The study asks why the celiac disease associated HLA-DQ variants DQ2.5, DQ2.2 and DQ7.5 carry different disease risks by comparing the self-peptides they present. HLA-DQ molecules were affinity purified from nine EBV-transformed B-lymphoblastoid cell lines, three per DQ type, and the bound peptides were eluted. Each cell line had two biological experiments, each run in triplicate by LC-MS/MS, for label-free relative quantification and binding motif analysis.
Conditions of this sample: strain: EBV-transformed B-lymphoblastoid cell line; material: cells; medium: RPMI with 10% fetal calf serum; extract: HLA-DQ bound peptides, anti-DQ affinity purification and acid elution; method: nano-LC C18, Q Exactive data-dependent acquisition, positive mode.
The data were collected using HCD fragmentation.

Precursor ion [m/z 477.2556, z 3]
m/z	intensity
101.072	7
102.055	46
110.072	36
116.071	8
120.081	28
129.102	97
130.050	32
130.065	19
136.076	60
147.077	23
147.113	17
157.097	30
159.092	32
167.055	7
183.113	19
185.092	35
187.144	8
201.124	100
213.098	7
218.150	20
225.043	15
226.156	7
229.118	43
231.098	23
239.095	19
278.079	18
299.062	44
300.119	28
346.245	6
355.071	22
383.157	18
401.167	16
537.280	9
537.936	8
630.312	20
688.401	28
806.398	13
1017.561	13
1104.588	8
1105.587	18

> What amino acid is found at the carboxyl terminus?
Lysine (K).

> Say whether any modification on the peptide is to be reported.
No, none to report.

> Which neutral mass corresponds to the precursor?
Applying (m/z − 1.00728) × 3 yields 1428.745 Da.

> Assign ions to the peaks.
mz,ion
147.11,y1
218.15,y2
346.25,y3
688.40,y6
1017.56,y9
1104.59,y10
229.12,b2
129.10,y1-H2O
201.12,a2
300.12,internal PSD
401.17,internal PSDT
102.06,imm E

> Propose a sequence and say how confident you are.
VEPSDTIENVKAK
Match confidence: very strong
Also possible: -

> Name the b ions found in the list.
b2.